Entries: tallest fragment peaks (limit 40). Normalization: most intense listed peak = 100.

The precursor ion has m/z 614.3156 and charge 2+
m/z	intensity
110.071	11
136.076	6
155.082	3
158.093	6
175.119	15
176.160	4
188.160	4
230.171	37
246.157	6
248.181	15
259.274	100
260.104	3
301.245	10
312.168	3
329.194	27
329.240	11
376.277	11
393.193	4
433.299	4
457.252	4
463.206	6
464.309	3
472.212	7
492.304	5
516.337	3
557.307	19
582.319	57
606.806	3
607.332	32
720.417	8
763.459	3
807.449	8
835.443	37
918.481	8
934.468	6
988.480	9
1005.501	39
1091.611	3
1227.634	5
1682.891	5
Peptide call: [TMT6plex]-VYDLDM[Oxidation]AR
ID confidence: very strong
Runners-up: nothing close
Modifications: a TMT 6/10/11-plex tag on the N-terminus and oxidation on M6 | Elemental formula: C50[13C]4H87N12[15N]O17S | Calculated monoisotopic mass: 1226.6168 Da | Precursor error: -0.1 ppm | Intensity explained: 55% | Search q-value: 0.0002 | Source protein: Uncharacterized protein YceH (yceH, O34833) | Protein positions: 216-223 | Organism: Bacillus subtilis | Neutral mass: 1226.617 Da
Fragment matches:
136.076: imm(Y)
158.093: y1-NH3
175.119: y1
230.171: whole tag
246.157: y2
301.245: a1
329.194: y3-CH4SO
329.240: b1
393.193: y3
464.309: a2
492.304: b2
557.307: y5-CH4SO
582.319: precursor-CH4SO 2+
607.332: b3
720.417: b4
807.449: a5
835.443: b5
918.481: b6-CH4SO
1227.634: precursor

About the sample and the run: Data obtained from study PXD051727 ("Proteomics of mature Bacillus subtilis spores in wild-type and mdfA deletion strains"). Organism of origin: Bacillus subtilis PY79. The sample: strain: PY79; material: mature spores; extract: high pH reversed-phase peptide fraction; fraction: 2. The proteins were cleaved with trypsin. The measurements were made on Orbitrap Fusion.